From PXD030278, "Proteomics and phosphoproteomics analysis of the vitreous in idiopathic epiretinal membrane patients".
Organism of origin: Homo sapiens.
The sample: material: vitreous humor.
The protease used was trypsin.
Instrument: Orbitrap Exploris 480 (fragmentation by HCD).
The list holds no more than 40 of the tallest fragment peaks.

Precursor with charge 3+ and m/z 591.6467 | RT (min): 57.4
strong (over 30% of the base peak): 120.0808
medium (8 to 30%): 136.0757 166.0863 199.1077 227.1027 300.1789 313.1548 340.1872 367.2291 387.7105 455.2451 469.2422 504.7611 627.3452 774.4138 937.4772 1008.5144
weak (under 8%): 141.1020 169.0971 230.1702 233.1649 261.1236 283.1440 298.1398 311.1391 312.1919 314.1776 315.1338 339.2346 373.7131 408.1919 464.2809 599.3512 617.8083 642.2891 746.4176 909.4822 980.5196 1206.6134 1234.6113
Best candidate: [+229.1629]-HPYFYAPELLFF
ID confidence: secure
Chemical formula: C89[13C]4H122N15[15N]O19
Calculated mass: 1771.9177 Da
Error: +0.3 ppm
Intensity explained: 93%
Bonds covered: 9 of 11
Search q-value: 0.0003
Organism: Homo sapiens
Observed mass: 1771.918 Da
Cleavage: one end was not made by the enzyme
Residues the ladder does not order: P7-E8
Fragment ions:
Imm-F	120.0808
Imm-Y	136.0757
int AP-CO	141.1020
y1	166.0863
int AP	169.0971
int PE-CO	199.1077
int PE	227.1027
whole tag	230.1702
int PY	261.1236
int YF-CO	283.1440
int APE	298.1398
int YF	311.1391
y2	313.1548
b3^2+	314.1776
a1	339.2346
int PEL	340.1872
b1	367.2291
b4^2+	387.7105
int PYF	408.1919
b2	464.2809
b5^2+	469.2422
b6^2+	504.7611
a3	599.3512
b8^2+	617.8083
b3	627.3452
int PYFYA	642.2891
a4	746.4176
b4	774.4138
a5	909.4822
b5	937.4772
a6	980.5196
b6	1008.5144
a8	1206.6134
b8	1234.6113